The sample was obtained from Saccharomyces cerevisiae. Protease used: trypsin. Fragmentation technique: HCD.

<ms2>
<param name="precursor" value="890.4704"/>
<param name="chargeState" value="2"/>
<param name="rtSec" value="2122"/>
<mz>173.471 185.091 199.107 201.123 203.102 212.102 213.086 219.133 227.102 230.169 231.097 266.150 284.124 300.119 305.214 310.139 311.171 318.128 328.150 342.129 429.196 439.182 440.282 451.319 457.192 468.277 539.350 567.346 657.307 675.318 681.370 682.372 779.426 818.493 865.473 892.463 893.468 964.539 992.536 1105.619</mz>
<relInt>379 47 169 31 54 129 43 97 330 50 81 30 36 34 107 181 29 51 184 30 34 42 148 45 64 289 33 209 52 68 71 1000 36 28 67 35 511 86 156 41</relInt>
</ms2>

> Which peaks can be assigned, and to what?
219.133 is y2 +SL | 675.318 is y6 | 468.277 is b1 +[iTRAQ8plex]-Y | 567.346 is b2 +V | 682.372 is b3 +D | 779.426 is b4 +P | 893.468 is b5 +N | 992.536 is b6 +V | 1105.619 is b7 +L | 201.123 is y2-H2O | 657.307 is y6-H2O | 440.282 is a1 | 539.350 is a2 | 865.473 is a5 | 964.539 is a6 | 185.091 is internal-DP-CO | 199.107 is internal-PE-CO | 203.102 is internal-ET-CO | 212.102 is internal-PN | 213.086 is internal-DP | 227.102 is internal-PE | 231.097 is internal-ET | 300.119 is internal-TES-H2O | 310.139 is internal-PET-H2O | 311.171 is internal-PNV | 318.128 is internal-TES | 328.150 is internal-PET | 457.192 is internal-PETE | 305.214 is cleaved tag

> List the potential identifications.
{"[iTRAQ8plex]-YVDPNVLPETESL": "almost certain"}

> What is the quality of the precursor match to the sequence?
The error is +1.0 ppm relative to the theoretical m/z of 890.4695.

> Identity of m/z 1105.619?
That peak, m/z 1105.619, is b7: the first 7 residues (YVDPNVL), charge 1+.

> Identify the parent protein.
Phosphoglycerate mutase 1 (GPM1, P00950), residues 140 to 152.

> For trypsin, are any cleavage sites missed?
No, none.